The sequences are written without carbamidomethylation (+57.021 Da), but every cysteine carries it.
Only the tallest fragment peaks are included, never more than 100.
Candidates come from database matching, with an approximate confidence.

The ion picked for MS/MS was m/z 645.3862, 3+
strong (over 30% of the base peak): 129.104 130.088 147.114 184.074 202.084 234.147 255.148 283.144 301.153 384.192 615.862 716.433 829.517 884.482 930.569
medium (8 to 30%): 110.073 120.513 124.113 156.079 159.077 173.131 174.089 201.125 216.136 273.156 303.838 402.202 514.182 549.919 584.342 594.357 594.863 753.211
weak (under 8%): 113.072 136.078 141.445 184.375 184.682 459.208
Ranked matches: none found
Precursor neutral mass: 1933.137 Da

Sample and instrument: Sampled organism(s): Borreliella burgdorferi. Experimental condition: strain: B31; time: stationary phase; method: Q Exactive.